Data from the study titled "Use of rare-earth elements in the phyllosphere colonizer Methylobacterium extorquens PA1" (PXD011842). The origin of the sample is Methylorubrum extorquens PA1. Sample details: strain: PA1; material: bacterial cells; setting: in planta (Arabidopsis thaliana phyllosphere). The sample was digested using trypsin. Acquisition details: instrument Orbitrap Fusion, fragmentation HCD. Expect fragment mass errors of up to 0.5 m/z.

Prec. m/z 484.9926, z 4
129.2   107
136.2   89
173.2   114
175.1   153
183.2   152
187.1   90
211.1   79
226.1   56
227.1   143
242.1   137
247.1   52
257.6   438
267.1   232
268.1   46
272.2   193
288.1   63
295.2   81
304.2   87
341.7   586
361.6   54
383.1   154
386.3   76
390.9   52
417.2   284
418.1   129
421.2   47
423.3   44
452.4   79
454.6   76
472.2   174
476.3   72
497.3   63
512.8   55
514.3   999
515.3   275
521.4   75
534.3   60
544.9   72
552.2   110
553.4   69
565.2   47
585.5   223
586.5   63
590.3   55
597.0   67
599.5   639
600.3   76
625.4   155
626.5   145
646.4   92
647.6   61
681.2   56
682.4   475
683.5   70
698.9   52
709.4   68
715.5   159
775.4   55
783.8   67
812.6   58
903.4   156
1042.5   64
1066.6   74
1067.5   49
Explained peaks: immonium Y (136.2); y_1 (175.1); y_4^2 (257.6); a_2 (267.1); b_2 (295.2); y_2 (304.2); y_3 (417.2); b_3 (423.3); y_4-17 (497.3); y_4 (514.3); y_4 13C (515.3); b_4-18 (534.3); b_4 (552.2); b_10-18^2 (590.3); b_10^2 (599.5); y_5-18 (625.4); y_15^2 (903.4)
Putative peptide: MYKEYPKGEAPEPLER (confident, 99%)
Mods: none | Chemical formula: C87H133N21O27S | Monoisotopic mass: 1935.9400 Da | Error: +0.6 ppm | Explained intensity: 44% | Backbone bonds with an ion: 9 of 15 | Precursor neutral mass: 1935.941 Da